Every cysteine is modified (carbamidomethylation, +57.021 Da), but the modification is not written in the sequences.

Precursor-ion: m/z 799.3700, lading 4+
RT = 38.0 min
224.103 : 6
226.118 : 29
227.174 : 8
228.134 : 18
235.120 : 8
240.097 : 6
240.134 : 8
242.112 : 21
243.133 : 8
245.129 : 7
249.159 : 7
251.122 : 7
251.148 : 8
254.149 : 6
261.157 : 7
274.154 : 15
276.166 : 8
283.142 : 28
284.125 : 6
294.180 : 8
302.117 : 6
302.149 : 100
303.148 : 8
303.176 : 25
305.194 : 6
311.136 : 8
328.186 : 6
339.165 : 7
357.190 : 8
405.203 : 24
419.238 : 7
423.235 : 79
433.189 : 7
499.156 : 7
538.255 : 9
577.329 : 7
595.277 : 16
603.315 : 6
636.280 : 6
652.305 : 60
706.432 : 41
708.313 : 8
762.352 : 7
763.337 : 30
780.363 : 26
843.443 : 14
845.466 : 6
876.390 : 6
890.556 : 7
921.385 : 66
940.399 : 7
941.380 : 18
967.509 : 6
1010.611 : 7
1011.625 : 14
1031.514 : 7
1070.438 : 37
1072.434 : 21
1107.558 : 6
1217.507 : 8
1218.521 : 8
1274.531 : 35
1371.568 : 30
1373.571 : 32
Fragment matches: 276.17 is y2, 423.24 is y3, 538.26 is y4, 595.28 is y5, 652.31 is y6, 780.36 is y7, 940.40 is y8, 1218.52 is y10, 762.35 is y7-18, 763.34 is y7-17, 339.17 is b3-18, 302.15 is int. PGF, 433.19 is int. KGSC
First choice: [+42.0106]-EKGFGYKGSCFHRIIPGFMCQGGDFTR, probability 90%
Elemental formula: C142H208N40O39S3 | Mass error: -5.5 ppm | Intensity explained: 34% | Source protein: Peptidyl-prolyl cis-trans isomerase A (PPIA, P62937) | Order not shown by the fragments: E1-G17, F18-M19, T26-R27

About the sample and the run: Organism: Homo sapiens. Urinary exosomes isolated from human urine; proteins digested, peptides fractionated for deep proteome analysis; ubiquitin-remnant (K-GG) peptides enriched by immunoprecipitation; LC-MS/MS on Q Exactive. The sample: material: urinary exosomes. MS/MS fragmentation: HCD.